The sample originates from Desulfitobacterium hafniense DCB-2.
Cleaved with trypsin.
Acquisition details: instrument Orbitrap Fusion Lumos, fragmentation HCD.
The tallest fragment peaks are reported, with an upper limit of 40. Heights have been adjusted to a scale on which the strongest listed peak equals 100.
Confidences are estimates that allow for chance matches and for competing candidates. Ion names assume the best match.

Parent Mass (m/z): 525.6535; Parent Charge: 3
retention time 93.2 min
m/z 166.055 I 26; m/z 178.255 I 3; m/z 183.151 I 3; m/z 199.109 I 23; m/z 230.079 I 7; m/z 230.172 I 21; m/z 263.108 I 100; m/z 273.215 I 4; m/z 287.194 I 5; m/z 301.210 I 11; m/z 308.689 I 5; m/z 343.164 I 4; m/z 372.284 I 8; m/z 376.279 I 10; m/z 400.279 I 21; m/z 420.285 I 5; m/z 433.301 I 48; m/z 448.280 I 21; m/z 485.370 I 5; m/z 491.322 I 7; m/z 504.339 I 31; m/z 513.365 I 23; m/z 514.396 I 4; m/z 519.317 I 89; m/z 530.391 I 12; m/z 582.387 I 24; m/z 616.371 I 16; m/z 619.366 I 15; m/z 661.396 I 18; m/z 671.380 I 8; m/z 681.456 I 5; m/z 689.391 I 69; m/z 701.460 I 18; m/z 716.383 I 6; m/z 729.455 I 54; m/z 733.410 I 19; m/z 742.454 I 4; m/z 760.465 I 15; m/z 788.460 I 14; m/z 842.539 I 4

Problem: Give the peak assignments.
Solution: 230.08: int(ND), 230.17: tag ion, 273.22: a(1), 301.21: b(1), 343.16: int(IND), 376.28: y(1), 420.29: a(2), 433.30: y(2), 448.28: b(2), 491.32: a(3), 504.34: y(3), 519.32: b(3), 616.37: b(4), 619.37: y(4), 701.46: a(5), 716.38: y(5)-NH3, 729.46: b(5), 733.41: y(5), 842.54: b(6)

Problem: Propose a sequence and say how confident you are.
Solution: [TMT6plex]-AFAPIINDAGK[TMT6plex] (prob. 99%)